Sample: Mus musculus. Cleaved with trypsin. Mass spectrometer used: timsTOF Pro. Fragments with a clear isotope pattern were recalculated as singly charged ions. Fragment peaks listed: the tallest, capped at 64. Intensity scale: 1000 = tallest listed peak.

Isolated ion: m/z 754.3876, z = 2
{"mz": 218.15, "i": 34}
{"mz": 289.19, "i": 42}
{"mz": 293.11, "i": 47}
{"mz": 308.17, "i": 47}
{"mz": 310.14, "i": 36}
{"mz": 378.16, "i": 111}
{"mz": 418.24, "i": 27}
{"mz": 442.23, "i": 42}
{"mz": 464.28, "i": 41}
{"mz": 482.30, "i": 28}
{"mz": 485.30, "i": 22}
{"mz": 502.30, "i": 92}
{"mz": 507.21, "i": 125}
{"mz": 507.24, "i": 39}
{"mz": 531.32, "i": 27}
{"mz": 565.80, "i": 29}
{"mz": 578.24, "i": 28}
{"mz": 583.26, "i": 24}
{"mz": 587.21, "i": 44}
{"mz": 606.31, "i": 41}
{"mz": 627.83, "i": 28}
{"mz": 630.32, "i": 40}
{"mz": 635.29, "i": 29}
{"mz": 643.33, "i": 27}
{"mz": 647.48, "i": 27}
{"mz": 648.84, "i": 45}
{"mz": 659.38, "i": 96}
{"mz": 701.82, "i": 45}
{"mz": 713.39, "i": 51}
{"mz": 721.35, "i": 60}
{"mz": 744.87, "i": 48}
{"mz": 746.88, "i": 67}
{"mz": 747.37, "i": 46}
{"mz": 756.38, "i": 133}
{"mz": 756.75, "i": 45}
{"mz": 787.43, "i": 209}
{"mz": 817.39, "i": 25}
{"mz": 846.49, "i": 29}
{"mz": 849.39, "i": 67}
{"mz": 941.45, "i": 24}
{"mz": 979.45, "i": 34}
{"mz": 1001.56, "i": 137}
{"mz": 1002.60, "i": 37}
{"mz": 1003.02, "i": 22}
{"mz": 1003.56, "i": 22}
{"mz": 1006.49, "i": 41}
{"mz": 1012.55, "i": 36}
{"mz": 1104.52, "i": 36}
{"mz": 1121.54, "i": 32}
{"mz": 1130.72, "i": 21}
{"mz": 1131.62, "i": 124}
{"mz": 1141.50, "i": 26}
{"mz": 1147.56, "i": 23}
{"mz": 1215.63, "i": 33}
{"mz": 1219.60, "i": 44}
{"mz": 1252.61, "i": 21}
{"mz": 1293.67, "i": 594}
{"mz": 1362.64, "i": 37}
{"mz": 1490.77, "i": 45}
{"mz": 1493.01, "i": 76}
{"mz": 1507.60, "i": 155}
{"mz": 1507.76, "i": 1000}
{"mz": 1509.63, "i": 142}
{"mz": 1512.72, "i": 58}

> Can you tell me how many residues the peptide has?
It has 12 residues.

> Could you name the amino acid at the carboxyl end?
Lysine, symbol K.

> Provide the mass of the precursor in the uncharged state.
(m/z − 1.00728) × 2 = 1506.761 Da.

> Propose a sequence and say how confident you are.
DVYEK[+86.0368]QQIEAAK
Estimated confidence: high
Runners-up: none

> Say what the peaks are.
* 1507.76 = parent
* 1293.67 = y10
* 787.43 = y7
* 1001.56 = y8
* 507.21 = b4
* 378.16 = b3
* 659.38 = y6
* 849.39 = b6
* 721.35 = b5
* 1219.60 = b9
* 289.19 = y3
* 442.23 = internal-QIEA
* 606.31 = internal-VYEK[+86.0368]
* 507.24 = internal-YEK[+86.0368]
* 218.15 = y2
* 565.80 = y9^2
* 531.32 = y5

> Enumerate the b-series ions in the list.
b3, b4, b5, b6 and b9.

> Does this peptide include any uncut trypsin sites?
It has none.